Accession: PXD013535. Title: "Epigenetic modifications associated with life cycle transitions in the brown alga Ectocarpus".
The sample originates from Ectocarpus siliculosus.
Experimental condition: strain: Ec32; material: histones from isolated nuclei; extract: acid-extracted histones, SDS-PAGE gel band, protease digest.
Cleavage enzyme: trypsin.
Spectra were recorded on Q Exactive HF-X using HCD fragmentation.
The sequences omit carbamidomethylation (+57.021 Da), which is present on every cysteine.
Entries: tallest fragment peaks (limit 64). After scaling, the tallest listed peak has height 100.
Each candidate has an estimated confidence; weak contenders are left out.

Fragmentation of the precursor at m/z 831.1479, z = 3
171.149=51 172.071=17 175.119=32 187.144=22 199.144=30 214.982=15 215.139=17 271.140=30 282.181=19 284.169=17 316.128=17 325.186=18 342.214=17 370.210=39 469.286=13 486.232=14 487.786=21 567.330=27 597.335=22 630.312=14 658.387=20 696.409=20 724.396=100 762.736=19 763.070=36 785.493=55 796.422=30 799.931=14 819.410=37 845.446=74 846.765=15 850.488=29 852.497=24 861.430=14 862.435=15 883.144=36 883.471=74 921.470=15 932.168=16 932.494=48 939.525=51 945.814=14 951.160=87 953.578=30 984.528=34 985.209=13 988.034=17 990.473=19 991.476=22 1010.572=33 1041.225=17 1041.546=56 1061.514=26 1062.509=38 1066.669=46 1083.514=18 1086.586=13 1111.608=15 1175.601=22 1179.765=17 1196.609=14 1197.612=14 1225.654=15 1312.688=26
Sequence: KVSPFLIPALISNTASGVVAIEHK
Posterior probability: 99%
Other contenders: none
Modifications: none
Precursor error: +0.4 ppm
Backbone bonds with an ion: 12 of 23
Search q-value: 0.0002
Protein: Nodulation protein E (KAS, D8LRQ2)
Position in protein: 196-219
Peak annotations: 282.181 is int IPA; 284.169 is y2; 597.335 is y5; 696.409 is y6; 785.493 is b7; 852.497 is y8; 939.525 is y9; 953.578 is b9; 1010.572 is y10; 1066.669 is b10; 1111.608 is y11; 1179.765 is b11; 1225.654 is y12; 1312.688 is y13